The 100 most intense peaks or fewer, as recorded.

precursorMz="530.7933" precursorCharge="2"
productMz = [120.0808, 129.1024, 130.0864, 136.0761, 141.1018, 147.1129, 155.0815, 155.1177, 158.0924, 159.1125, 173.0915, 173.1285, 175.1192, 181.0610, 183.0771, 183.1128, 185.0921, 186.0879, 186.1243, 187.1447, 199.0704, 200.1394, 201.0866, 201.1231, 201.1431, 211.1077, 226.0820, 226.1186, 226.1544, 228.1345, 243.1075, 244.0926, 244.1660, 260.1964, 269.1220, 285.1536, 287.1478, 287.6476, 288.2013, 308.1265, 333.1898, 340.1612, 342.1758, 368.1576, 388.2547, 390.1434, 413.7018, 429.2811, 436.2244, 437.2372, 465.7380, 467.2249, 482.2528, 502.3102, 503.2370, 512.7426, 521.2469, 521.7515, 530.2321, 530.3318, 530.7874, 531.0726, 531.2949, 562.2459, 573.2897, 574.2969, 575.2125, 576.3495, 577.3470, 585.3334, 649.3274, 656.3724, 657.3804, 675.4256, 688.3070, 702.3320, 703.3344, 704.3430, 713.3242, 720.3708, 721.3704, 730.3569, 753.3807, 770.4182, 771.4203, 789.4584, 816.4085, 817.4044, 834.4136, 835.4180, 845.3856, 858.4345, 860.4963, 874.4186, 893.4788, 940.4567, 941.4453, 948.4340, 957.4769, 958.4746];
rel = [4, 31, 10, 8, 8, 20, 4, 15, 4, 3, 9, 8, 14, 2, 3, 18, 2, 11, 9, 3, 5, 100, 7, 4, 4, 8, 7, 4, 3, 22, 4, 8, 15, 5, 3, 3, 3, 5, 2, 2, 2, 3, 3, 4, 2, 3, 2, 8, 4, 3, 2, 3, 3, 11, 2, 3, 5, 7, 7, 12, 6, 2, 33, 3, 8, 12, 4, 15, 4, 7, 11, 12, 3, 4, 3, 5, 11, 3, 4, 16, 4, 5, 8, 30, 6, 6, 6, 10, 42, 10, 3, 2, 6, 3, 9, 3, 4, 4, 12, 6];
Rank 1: EAANVFGKPK [very strong]
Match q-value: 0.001
Observed mass: 1059.572 Da
Specificity: one end was not made by the enzyme
Order taken from the database: E1-A2, G7-K8
Assigned peaks:
- y1, 147.1129
- y2, 244.1660
- y4, 429.2811
- y5, 576.3495
- y6, 675.4256
- y7, 789.4584
- y8, 860.4963
- b2, 201.0866
- y1-H2O, 129.1024
- y1-NH3, 130.0864
- y2-H2O, 226.1544
- b2-H2O, 183.0771
- b4-H2O, 368.1576
- b5-H2O, 467.2249
- a2, 173.0915
- imm F, 120.0808

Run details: The sample is from Arabidopsis thaliana. The study examines how Rubisco large subunit (RbcL) in Arabidopsis is processed at its N-terminus by chloroplast aminopeptidases (MetAP1C, AMPP2) and the acetyltransferase GNAT7. It asks how disrupting this pathway affects Rubisco assembly, stimulation and stability. This dataset is a quantitative proteome analysis related to AMPP2. Proteins were cut into peptides with trypsin. Recorded with HCD fragmentation (instrument: Orbitrap Exploris 480).